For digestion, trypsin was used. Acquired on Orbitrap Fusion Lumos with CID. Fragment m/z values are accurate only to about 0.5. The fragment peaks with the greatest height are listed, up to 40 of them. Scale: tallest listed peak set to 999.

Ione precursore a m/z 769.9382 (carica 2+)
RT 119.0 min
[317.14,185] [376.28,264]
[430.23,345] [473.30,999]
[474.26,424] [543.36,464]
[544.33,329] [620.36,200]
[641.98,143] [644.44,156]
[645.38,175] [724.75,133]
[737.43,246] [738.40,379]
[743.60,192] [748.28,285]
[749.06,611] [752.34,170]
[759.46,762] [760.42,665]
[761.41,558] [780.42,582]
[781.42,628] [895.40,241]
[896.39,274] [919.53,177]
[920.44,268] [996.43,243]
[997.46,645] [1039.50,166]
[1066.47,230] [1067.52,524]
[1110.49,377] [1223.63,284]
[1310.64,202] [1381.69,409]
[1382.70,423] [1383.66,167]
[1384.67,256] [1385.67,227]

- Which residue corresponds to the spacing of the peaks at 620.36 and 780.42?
  The interval measures 160.06 and matches cysteine (C) with carbamidomethylation, residue mass 160.03.

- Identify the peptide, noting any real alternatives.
  (+229.16)-SLLTDC(+57.02)FPK(+229.16) - 99%

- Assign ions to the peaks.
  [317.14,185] [b1] [376.28,264] [y1]
[430.23,345] [b2] [473.30,999] [y2]
[474.26,424] [y2 isotope] [543.36,464] [b3]
[544.33,329] [?] [620.36,200] [y3]
[641.98,143] [?] [644.44,156] [b4]
[645.38,175] [?] [724.75,133] [?]
[737.43,246] [?] [738.40,379] [?]
[743.60,192] [?] [748.28,285] [?]
[749.06,611] [?] [752.34,170] [?]
[759.46,762] [b5] [760.42,665] [?]
[761.41,558] [?] [780.42,582] [y4]
[781.42,628] [?] [895.40,241] [y5]
[896.39,274] [?] [919.53,177] [b6]
[920.44,268] [?] [996.43,243] [y6]
[997.46,645] [?] [1039.50,166] [?]
[1066.47,230] [b7] [1067.52,524] [?]
[1110.49,377] [?] [1223.63,284] [?]
[1310.64,202] [?] [1381.69,409] [?]
[1382.70,423] [?] [1383.66,167] [?]
[1384.67,256] [?] [1385.67,227] [?]

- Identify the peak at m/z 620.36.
  The annotation at m/z 620.36 is y3, which stands for the last 3 residues (FPK), charge 1+.

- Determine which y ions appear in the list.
  y1, y2, y3, y4, y5 and y6.

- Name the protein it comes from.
  Serine-protein kinase ATM (ATM, Q13315), residues 1281 to 1289.

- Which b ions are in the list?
  b1, b2, b3, b4, b5, b6 and b7.